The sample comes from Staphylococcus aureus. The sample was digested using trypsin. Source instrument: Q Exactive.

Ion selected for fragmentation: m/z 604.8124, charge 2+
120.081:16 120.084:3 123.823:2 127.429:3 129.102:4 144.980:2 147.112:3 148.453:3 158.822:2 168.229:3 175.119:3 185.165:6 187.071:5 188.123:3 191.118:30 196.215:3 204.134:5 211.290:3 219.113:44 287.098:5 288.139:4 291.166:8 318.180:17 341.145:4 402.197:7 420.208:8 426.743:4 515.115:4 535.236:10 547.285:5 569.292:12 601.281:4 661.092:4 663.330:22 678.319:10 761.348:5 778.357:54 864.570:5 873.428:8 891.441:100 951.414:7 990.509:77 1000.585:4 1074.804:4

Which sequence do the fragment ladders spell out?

The precursor ion at m/z 604.8124 carries charge 2+, so its neutral mass is 1207.610 Da.

y series, read from the C-terminus, beginning at water plus a proton (19.018):
y1 147.112: +128.094 = K
y2 204.134: +57.022 = G
y3 291.166: +87.032 = S
y4 420.208: +129.042 = E
y5 535.236: +115.028 = D
y6 663.330: +128.094 = K
y7 778.357: +115.027 = D
y8 891.441: +113.084 = L/I
y9 990.509: +99.068 = V
Gap from the last y ion to MH+: 218.11 = maybe A + F; order not shown

b series, N-terminal residue first, counted from a proton (1.007):
b2 219.113: +218.106 = maybe A + F; order not shown
b3 318.180: +99.067 = V

Putting the steps together: (218.106 Da)VLDKDESGK. This is not a full sequence. L stands for leucine or isoleucine, which have the same mass.

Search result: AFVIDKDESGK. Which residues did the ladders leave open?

AF weighs 218.106, for the gap of 218.106.
The whole peptide comes to 1207.608 Da, against 1207.610 measured.

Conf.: 0.99
Labelled peaks: 120.081 F immonium; 129.102 y1-H2O; 147.112 y1; 191.118 a2; 204.134 y2; 219.113 b2; 291.166 y3; 318.180 b3; 402.197 y4-H2O; 420.208 y4; 535.236 y5; 569.292 y10²⁺; 663.330 y6; 778.357 y7; 873.428 y8-H2O; 891.441 y8; 990.509 y9